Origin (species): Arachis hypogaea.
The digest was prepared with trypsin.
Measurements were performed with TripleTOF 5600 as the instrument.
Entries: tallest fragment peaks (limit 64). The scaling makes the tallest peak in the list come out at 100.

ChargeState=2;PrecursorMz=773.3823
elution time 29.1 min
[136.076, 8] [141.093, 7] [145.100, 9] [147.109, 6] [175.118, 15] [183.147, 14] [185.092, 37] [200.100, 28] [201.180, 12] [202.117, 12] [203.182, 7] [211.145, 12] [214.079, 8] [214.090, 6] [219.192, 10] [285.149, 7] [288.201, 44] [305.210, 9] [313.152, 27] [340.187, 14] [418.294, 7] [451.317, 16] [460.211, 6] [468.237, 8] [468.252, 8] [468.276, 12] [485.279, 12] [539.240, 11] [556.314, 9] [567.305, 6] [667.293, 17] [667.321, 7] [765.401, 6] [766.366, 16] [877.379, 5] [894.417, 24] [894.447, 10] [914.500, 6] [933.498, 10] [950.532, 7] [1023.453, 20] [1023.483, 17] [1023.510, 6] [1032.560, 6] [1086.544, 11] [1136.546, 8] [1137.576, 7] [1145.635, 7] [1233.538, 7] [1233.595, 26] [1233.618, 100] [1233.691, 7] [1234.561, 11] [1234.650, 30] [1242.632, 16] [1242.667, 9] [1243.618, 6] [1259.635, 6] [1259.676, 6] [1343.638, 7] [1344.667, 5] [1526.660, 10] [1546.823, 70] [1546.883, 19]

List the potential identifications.
[Acetyl]-AAQPLEQVQC[Carbamidomethyl]FGR (prob. 0.90)

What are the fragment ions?
175.118 y1, 539.240 y4, 667.293 y5, 766.366 y6, 894.417 y7, 1023.483 y8, 1136.546 y9, 1233.595 y10, 185.092 b2, 313.152 b3, 1343.638 y11-H2O, 340.187 internal PLE